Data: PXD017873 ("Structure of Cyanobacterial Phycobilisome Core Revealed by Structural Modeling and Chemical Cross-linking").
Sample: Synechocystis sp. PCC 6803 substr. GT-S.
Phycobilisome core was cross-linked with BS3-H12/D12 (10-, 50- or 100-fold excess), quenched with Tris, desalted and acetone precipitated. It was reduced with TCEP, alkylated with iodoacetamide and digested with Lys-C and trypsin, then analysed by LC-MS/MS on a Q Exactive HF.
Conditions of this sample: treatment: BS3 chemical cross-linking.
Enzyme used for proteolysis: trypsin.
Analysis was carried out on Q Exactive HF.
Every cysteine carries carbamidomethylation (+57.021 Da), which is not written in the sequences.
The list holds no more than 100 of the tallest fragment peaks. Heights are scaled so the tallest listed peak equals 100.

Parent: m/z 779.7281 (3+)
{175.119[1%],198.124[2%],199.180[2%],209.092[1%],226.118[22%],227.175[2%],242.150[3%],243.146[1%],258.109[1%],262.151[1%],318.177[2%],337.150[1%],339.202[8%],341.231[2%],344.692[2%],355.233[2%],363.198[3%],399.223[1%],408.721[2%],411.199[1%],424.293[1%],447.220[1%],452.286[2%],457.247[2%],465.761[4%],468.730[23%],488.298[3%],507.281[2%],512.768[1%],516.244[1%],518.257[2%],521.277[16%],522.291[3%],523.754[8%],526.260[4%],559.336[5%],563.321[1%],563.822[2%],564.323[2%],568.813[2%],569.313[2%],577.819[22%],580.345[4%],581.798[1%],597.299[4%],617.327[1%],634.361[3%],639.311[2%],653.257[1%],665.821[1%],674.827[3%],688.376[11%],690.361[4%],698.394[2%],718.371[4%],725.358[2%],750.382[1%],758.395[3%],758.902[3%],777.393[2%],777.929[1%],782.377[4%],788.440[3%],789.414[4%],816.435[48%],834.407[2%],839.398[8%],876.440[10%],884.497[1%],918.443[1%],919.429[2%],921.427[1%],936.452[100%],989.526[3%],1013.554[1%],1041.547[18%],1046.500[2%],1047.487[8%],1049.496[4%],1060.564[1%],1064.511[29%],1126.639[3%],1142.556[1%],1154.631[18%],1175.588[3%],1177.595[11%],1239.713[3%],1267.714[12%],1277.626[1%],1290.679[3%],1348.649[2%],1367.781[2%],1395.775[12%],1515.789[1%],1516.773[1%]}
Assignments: [(318.177, "y3+"), (447.220, "y4+"), (518.257, "y5+"), (617.327, "y6+"), (718.371, "y7+"), (789.414, "y8+"), (876.440, "y9+"), (989.526, "y10+"), (1060.564, "y11+"), (1175.588, "y12+"), (690.361, "b6+"), (777.393, "b7+"), (834.407, "b8+"), (1049.496, "b10+"), (581.798, "b11++"), (1277.626, "b12+"), (639.311, "b12++"), (1348.649, "b13+"), (674.827, "b13++"), (243.146, "y2-H2O+"), (1046.500, "y21-H2O++"), (516.244, "b10-H2O++"), (665.821, "b13-H2O++")]
Top candidate: ARGEYLSGSQLDALSATVAEGNK
How sure: 90%
Modified residues: none | Chemical formula: C98H161N29O37 | Calculated monoisotopic mass: 2336.1608 Da | Share of listed intensity explained: 11% | Bond coverage: 14 of 22 | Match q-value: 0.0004 | Protein match: C-phycocyanin beta subunit (cpcB, Q54714) | Protein's organism: Synechocystis sp. | Neutral mass: 2336.162 Da | Cleavage: one end was not made by the enzyme